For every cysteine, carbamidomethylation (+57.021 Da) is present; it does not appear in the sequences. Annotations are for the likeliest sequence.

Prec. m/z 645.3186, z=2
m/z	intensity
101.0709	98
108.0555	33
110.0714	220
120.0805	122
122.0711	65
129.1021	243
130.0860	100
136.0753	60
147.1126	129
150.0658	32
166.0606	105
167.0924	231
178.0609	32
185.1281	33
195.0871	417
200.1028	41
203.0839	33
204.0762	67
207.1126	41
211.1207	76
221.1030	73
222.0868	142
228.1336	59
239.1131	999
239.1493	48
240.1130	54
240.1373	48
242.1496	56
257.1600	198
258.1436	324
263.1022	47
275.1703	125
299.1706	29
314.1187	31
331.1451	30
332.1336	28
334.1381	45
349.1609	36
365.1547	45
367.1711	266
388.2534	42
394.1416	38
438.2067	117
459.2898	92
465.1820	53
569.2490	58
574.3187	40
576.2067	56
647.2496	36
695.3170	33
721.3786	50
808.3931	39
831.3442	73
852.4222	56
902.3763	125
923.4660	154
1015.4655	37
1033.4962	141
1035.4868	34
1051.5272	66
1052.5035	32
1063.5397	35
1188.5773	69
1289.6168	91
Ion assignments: 147.1126 y1+ +K, 275.1703 y2+ +Q, 388.2534 y3+ +I, 459.2898 y4+ +A, 574.3187 y5+ +D, 721.3786 y6+ +F, 852.4222 y7+ +M, 923.4660 y8+ +A, 1051.5272 y9+ +Q, 1188.5773 y10+ +H, 239.1131 b2+ +TH, 367.1711 b3+ +Q, 438.2067 b4+ +A, 569.2490 b5+ +M, 831.3442 b7+ +FD, 902.3763 b8+ +A, 1015.4655 b9+ +I, 129.1021 y1-H2O+, 130.0860 y1-NH3+, 257.1600 y2-H2O+, 258.1436 y2-NH3+, 1033.4962 y9-H2O+, 221.1030 b2-H2O+, 349.1609 b3-H2O+, 211.1207 a2+, 185.1281 internal AI, 200.1028 internal QA, 203.0839 internal AM, 242.1496 internal IQ, 263.1022 internal FD, 331.1451 internal QAM, 334.1381 internal FDA, 394.1416 internal MFD, 465.1820 internal AMFD, 101.0709 imm Q, 110.0714 imm H, 120.0805 imm F
ID: THQAMFDAIQK, confident, 99%
Precursor error: -0.6 ppm
Matched intensity: 70%
Bonds covered: 10 of 10
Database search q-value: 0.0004
Precursor neutral mass: 1288.623 Da
Residues whose order the peaks leave open: none

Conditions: The proteins underwent trypsin digestion. Mass spectrometer used: Q Exactive. Note that fragments of known charge are reported as if singly charged.